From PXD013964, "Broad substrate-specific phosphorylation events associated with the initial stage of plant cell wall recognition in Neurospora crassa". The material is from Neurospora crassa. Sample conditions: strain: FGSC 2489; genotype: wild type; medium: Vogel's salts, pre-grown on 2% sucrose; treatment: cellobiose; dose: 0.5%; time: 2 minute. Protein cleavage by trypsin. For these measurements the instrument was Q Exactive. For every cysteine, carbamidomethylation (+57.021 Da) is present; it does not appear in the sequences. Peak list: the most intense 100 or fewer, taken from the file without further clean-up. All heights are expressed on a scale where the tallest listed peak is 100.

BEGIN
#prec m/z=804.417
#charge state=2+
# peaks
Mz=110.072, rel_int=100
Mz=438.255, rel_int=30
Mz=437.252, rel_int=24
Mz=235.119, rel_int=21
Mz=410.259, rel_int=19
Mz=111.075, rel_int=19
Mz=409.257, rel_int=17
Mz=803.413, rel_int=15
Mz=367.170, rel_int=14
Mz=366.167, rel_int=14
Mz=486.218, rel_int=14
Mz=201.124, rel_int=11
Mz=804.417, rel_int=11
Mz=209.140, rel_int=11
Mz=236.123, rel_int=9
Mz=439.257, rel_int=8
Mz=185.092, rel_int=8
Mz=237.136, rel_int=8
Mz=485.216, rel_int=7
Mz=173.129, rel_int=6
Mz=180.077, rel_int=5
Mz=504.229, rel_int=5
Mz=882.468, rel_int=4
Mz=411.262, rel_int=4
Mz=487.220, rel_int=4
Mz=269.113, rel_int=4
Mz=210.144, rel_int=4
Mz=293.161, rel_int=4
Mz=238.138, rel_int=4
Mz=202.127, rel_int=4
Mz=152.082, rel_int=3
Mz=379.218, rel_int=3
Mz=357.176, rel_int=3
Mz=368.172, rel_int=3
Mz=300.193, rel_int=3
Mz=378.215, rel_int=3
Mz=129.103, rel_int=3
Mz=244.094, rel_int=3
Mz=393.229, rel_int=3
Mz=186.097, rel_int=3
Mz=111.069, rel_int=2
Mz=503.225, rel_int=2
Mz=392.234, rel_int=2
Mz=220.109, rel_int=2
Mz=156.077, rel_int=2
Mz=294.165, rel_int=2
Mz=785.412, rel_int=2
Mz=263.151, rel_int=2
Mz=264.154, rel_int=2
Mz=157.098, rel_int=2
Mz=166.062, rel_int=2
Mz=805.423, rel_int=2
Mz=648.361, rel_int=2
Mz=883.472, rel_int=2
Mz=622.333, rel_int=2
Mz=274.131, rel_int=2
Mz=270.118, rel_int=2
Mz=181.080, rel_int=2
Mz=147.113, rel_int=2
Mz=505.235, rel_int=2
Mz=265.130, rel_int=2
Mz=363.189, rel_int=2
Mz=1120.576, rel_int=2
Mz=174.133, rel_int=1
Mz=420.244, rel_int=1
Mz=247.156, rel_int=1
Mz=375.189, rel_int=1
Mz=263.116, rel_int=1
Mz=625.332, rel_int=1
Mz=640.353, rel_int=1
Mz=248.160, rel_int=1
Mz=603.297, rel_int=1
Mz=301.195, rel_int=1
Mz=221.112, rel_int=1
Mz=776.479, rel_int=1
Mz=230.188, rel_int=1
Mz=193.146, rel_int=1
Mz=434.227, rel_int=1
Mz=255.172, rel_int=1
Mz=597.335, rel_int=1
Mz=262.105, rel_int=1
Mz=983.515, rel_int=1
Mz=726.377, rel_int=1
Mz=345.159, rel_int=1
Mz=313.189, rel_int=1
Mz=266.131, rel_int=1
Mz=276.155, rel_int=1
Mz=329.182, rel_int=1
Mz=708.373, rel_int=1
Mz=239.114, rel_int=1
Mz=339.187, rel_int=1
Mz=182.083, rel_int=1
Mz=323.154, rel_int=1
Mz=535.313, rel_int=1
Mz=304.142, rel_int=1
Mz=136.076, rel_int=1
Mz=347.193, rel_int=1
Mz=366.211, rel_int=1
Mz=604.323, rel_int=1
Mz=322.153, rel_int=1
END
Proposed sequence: SSSLIHTPHTLASEK
Confidence in the match: strong, 95%
Mods: none; Monoisotopic mass: 1606.8315 Da; Share of listed intensity explained: 30%; Backbone bonds with an ion: 11 of 14; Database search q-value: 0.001; Source protein: 5-methyltetrahydropteroyltriglutamate--homocysteine S-methyltransferase (met-8, Q1K5P6); Location: 330-344; Observed mass: 1606.819 Da; Order not shown by the fragments: T10-L11
Identified fragments:
imm(H): 110.072
imm(H) 13C: 111.075
y1-H2O: 129.103
y1: 147.113
b3-H2O: 244.094
b3: 262.105
y2: 276.155
a4: 347.193
b4-H2O: 357.176
y3: 363.189
b4: 375.189
y4: 434.227
a6: 597.335
b6: 625.332
y6: 648.361
b7-H2O: 708.373
b7: 726.377
y7: 785.412
y8: 882.468
y8 13C: 883.472
y9: 983.515
y10: 1120.576